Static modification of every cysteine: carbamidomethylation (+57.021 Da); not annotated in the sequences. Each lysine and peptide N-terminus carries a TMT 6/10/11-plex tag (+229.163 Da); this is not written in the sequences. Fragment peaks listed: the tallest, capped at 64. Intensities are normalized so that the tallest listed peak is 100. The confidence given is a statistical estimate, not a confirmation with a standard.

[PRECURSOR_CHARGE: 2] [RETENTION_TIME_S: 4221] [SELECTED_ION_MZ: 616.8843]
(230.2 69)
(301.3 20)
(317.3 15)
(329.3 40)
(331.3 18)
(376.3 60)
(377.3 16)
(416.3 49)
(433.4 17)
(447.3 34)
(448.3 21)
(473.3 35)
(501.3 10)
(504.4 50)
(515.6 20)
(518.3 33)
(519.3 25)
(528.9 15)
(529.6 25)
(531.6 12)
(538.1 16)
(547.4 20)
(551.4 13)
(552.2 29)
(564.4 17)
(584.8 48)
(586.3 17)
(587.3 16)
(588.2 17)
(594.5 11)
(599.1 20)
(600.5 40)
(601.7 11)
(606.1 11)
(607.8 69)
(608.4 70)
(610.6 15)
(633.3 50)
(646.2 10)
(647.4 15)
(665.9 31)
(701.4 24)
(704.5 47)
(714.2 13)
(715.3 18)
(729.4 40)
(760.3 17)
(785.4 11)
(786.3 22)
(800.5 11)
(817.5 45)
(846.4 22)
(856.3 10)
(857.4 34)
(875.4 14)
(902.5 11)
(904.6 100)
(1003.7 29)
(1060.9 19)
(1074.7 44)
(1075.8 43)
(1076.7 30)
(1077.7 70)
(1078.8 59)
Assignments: 376.3 y1 +K, 504.4 y2 +Q, 704.5 y4 +AE, 817.5 y5 +L, 904.6 y6 +S, 329.3 b1 +V, 416.3 b2 +S, 600.5 b4 +LA, 729.4 b5 +E, 800.5 y5-NH3, 301.3 a1, 501.3 a3, 607.8 prec-H2O^2, 377.3 y1+i
Call: VSLAEQK
Est. probability: 99%
Modified residues: only the fixed ones
Molecular formula: C49[13C]8H99N11[15N]2O16
Mass error: -0.1 ppm
Intensity explained: 32%
Protein match: Transcription initiation factor TFIID subunit 15 (PAPYR_3551, A0ABQ8ULV8)
Position in protein: 86-92
Species: Paratrimastix pyriformis
Residues whose order the peaks leave open: none

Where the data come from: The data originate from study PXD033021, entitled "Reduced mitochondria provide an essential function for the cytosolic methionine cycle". Organism: Paratrimastix pyriformis. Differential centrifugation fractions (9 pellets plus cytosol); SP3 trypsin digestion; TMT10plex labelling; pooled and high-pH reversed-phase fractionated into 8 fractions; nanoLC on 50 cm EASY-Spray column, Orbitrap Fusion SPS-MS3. Conditions of this sample: material: cells; tmt channels: differential centrifugation subcellular fractions (LOPIT). Protein digestion was performed with trypsin. These are CID spectra acquired on Orbitrap Fusion. Expect fragment mass errors of up to 0.5 m/z.